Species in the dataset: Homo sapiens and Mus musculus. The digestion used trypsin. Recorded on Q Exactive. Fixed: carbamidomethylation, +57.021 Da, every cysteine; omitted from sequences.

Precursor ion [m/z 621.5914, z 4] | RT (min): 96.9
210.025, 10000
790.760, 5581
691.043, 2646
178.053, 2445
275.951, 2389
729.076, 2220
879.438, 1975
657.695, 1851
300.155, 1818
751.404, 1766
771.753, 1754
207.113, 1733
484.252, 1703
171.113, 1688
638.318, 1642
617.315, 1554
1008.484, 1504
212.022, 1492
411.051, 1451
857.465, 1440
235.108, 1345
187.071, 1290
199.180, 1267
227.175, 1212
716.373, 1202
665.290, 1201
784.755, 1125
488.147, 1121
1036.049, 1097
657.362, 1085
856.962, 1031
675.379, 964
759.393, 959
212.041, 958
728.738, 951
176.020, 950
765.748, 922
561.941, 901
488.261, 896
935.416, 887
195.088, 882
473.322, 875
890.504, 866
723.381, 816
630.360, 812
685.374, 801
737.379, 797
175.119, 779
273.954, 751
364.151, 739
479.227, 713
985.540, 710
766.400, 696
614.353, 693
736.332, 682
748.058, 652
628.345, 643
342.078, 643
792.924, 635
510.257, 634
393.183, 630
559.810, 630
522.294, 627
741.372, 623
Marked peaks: y4 473.322; y6 675.379; y8 890.504; y10(2+) 559.810; y11(2+) 628.345; y14(2+) 792.924; y15(2+) 856.962; y18(2+) 985.540; y18(3+) 657.362; y19(3+) 691.043; y20(3+) 728.738; y21(3+) 771.753; y22(3+) 790.760; b2 171.113; b3 300.155; y18(3+)+i 657.695; y20(3+)+i 729.076; y15(2+)+i 857.465
Shortlist:
#1 LGELTGTVKESLHEVSKSDLGRK | 0.99
Molecular formula: C106H183N31O37
Mass error: -1.1 ppm
Intensity explained: 31%
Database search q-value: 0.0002
Taxon: Homo sapiens
Neutral mass: 2482.336 Da
Residues the ladder does not order: G6-V8, E10-L12, E14-V15, S16-K17, S18-D19, L20-K23